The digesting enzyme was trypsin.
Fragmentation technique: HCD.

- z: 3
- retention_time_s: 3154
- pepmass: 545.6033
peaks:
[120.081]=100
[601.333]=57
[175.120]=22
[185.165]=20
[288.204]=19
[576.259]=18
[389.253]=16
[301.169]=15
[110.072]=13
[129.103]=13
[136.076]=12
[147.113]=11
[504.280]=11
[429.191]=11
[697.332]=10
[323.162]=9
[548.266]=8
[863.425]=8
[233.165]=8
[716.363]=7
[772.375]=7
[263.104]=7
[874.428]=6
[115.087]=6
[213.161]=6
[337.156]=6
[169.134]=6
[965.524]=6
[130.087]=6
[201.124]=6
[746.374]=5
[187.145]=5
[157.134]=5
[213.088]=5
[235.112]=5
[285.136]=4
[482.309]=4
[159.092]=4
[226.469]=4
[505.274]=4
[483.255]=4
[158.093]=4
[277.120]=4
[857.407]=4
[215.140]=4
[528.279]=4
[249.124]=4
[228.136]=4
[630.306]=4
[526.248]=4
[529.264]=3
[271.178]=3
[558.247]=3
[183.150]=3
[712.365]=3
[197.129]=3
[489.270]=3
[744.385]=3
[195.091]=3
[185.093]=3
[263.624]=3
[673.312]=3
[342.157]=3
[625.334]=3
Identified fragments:
110.072,imm(H)
120.081,imm(F)
158.093,y_1-NH3+
169.134,int PV-CO
175.120,y_1+
185.093,int DP-CO
187.145,int TL-CO
195.091,int HG
197.129,int PV
213.088,int DP
215.140,int TL
235.112,b_2+
263.104,int FD
271.178,y_2-NH3+
288.204,y_2+
301.169,y_5++
337.156,b_6++
342.157,int HGF
389.253,y_3+
429.191,b_4+
504.280,y_4+
548.266,a_5+
558.247,b_5-H2O+
576.259,b_5+
601.333,y_5+
673.312,b_6+
716.363,y_6+
744.385,a_7+
772.375,b_7+
863.425,y_7+
Proposed sequence: FSHGFPVFDPDTLR, probability 99%
PTMs: none; Formula: C77H107N19O21; Intensity explained: 66%; Backbone bonds with an ion: 11 of 13; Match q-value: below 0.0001